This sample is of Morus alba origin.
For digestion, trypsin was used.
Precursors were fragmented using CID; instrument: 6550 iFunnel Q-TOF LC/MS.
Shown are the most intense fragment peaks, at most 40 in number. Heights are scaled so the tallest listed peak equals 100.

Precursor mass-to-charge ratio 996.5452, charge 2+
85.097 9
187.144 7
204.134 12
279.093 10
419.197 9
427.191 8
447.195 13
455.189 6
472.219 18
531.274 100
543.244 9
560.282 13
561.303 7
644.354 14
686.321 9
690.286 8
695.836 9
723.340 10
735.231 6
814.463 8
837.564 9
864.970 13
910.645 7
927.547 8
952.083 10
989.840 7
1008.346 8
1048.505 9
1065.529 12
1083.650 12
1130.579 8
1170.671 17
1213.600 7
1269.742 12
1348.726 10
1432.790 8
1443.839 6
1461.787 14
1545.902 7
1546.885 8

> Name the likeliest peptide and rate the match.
{"ANNFLYVSGVLGLIPETGK": "firm"}

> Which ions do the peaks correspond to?
204.134: y2, 447.195: b4, 531.274: y5, 560.282: b5, 644.354: y6, 723.340: b6, 814.463: y8, 927.547: y9, 1048.505: b10-NH3, 1065.529: b10, 1083.650: y11, 1170.671: y12, 1269.742: y13, 1348.726: b13, 1432.790: y14, 1461.787: b14, 1545.902: y15

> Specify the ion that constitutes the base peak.
m/z: 531.274 | Ion: y5 | Description: the last 5 residues (PETGK), charge 1+